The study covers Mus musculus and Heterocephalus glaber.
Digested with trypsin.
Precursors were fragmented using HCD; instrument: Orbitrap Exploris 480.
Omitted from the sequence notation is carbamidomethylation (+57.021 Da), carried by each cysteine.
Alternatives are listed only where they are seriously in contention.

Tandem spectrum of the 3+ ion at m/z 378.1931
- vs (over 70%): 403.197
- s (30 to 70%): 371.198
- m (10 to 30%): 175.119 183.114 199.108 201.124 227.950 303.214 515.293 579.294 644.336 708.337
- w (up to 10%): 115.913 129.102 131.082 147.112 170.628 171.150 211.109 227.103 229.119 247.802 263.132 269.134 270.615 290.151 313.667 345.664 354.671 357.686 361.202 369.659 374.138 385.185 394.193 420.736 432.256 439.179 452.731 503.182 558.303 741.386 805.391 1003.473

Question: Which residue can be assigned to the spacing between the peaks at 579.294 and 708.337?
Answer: That is a gap of 129.043, so it matches glutamate (E) (residue mass 129.043).

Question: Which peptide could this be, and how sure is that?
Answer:
#1 EVVPEM[+15.9949]EKR: confident, 99%

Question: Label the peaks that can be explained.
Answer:
403.197 → y6^2+
371.198 → y6-CH4SO^2+
708.337 → y5
644.336 → y5-CH4SO
201.124 → a2
515.293 → y4-CH4SO
579.294 → y4
303.214 → y2
199.108 → internal PE-CO
175.119 → y1
227.103 → internal PE
269.134 → y6^3+
805.391 → y6
452.731 → y7^2+
354.671 → y5^2+
345.664 → y5-H2O^2+
741.386 → y6-CH4SO
229.119 → b2
394.193 → y6-H2O^2+
503.182 → internal PEM[+15.9949]E
211.109 → b2-H2O
290.151 → y4^2+
432.256 → y3
374.138 → internal PEM[+15.9949]
420.736 → y7-CH4SO^2+